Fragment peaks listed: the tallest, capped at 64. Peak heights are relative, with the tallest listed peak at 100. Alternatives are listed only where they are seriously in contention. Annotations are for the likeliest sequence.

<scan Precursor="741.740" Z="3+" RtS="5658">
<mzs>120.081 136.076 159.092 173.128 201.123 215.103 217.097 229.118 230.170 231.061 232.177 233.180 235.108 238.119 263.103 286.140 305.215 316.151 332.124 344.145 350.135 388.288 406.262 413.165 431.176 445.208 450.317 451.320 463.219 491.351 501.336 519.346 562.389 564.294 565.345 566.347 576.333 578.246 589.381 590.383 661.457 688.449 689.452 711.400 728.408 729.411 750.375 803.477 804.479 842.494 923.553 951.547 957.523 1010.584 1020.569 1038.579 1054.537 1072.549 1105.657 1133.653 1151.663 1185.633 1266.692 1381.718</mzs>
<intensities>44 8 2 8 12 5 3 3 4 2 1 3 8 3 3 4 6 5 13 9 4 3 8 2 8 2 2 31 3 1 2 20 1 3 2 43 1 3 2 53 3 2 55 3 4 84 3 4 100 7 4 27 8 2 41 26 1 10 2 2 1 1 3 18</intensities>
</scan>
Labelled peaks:
  451.320 y(1)
  566.347 y(2)
  729.411 y(3)
  842.494 y(4)
  957.523 y(5)
  1072.549 y(6)
  1185.633 y(7)
  406.262 b(1)
  519.346 b(2)
  590.383 b(3)
  689.452 b(4)
  804.479 b(5)
  951.547 b(6)
  1038.579 b(7)
  1151.663 b(8)
  1266.692 b(9)
  1381.718 b(10)
  711.400 y(3)-18
  1054.537 y(6)-18
  501.336 b(2)-18
  1020.569 b(7)-18
  1133.653 b(8)-18
  491.351 a(2)
  562.389 a(3)
  661.457 a(4)
  923.553 a(6)
  1010.584 a(7)
  173.128 int. SL-28
  201.123 int. SL
  215.103 int. VD
  217.097 int. FS-18
  229.118 int. LD
  231.061 int. DD
  235.108 int. FS
  263.103 int. DF
  286.140 int. AVD
  316.151 int. SLD
  332.124 int. DFS-18
  344.145 int. LDD
  350.135 int. DFS
  431.176 int. SLDD
  463.219 int. DFSL
  120.081 immonium F
  136.076 immonium Y
  305.215 intact tag
Plausible peptides: {"(tmtpro)-TIAVDFSLDDIYDK(tmtpro)": 0.99}
PTMs: a TMTpro tag on the N-terminus and a TMTpro tag on K14
Molecular formula: C89[13C]14H161N17[15N]4O32
Monoisotopic mass: 2222.1968 Da
Explained intensity: 93%
Bond coverage: 13 of 13
Protein: Very-long-chain 3-oxoacyl-CoA reductase (Hsd17b12, Q6P7R8)
Position in protein: 104-117
Taxon: Rattus norvegicus
Order taken from the database: none

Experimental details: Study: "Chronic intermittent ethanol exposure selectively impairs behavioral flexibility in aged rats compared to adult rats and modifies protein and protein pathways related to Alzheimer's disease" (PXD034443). The sample was taken from Rattus norvegicus. Conditions of this sample: material: hippocampus; time: aged (70 weeks old at start); tmt mix: ethanol gavage and water gavage rats; fraction: 1. Protein digestion was performed with trypsin. Which instrument? Q Exactive HF.